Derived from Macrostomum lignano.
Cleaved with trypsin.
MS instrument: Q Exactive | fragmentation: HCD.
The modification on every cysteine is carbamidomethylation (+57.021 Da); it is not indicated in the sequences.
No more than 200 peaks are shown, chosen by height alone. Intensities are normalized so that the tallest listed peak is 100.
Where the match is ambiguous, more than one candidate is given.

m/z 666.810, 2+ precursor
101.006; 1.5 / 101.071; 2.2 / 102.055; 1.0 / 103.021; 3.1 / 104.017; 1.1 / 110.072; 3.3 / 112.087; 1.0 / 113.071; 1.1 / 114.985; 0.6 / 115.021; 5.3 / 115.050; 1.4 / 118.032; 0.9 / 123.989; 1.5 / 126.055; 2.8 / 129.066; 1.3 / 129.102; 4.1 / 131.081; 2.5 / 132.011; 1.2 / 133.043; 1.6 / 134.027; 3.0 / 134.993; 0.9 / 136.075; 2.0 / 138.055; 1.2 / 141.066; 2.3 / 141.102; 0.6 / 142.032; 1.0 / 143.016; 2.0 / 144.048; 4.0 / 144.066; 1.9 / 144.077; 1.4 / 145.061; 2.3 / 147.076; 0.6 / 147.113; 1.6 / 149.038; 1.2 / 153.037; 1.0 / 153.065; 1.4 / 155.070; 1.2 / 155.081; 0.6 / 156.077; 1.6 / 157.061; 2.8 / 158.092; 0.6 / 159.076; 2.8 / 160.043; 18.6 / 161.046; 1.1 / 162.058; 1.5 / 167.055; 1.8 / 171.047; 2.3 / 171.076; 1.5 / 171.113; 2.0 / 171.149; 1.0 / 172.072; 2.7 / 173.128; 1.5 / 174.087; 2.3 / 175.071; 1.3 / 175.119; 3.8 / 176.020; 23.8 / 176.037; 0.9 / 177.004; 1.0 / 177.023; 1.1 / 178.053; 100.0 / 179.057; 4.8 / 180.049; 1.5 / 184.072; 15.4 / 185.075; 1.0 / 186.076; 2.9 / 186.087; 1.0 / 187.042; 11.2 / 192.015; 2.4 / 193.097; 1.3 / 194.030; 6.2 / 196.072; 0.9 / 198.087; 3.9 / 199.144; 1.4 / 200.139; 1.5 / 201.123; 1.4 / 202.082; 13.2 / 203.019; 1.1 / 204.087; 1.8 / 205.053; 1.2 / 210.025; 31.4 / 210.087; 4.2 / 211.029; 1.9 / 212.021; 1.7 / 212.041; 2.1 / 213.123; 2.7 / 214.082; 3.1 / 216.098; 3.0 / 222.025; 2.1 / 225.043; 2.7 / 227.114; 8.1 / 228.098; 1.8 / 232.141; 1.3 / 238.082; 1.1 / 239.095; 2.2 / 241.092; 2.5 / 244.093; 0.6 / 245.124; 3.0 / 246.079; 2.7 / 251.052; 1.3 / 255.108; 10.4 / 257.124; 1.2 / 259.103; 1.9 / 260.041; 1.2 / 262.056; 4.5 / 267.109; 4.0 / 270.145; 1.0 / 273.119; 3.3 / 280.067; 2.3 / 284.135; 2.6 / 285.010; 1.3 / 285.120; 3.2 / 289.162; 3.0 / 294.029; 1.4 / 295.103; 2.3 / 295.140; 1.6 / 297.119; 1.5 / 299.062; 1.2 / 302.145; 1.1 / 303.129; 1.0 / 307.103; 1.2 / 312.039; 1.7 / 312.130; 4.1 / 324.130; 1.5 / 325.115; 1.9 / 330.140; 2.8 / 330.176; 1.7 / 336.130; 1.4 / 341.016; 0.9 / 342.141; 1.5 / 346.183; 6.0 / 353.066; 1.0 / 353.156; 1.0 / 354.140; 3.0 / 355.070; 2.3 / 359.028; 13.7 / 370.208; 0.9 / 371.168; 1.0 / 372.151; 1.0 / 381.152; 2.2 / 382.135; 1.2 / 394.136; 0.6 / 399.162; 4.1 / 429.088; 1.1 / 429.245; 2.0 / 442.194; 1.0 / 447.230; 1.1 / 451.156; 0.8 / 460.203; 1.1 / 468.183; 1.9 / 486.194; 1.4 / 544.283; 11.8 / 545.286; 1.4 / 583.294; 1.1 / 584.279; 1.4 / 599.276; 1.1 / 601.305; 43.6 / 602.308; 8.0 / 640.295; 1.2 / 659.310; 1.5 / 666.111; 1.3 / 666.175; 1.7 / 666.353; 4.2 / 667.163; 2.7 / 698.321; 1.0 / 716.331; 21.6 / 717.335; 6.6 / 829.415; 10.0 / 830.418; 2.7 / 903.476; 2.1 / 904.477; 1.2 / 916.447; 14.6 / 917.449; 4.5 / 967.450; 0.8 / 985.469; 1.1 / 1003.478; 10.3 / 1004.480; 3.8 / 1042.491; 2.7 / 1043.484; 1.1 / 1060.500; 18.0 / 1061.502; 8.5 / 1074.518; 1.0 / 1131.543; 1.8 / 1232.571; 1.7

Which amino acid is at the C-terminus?
R, arginine.

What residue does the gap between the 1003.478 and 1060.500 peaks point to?
The residue matching the gap of 57.022 is glycine (G), residue mass 57.021.

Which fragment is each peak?
601.305 y7, 716.331 y8, 1060.500 y12, 184.072 b3-18, 916.447 y10, 202.082 b3, 544.283 y6, 255.108 b4-18, 1003.478 y11, 829.415 y9, 1061.502 y12 isotope, 602.308 y7 isotope, 717.335 y8 isotope, 346.183 y4, 917.449 y10 isotope, 399.162 b6-18, 312.130 b5-18, 198.087 int GSA-18, 1004.480 y11 isotope, 175.119 y1, 273.119 b4, 289.162 y3, 216.098 int GSA, 245.124 a4, 330.140 b5, 172.072 int GGG, 1042.491 y12-18, 830.418 y9 isotope, 174.087 a3, 1131.543 y13, 545.286 y6 isotope, 486.194 b7-18, 115.050 b2, 584.279 y7-17, 232.141 y2, 447.230 y5, 302.145 a5, 583.294 y7-18, 985.469 y11-18, 599.276 b8-18, 112.087 R-17 immonium, 303.129 int SAGS, 698.321 y8-18, 185.075 b3-18 isotope, 158.092 y1-17

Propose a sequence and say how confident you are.
1. GGSAGSSLDGPTGGGR, 99%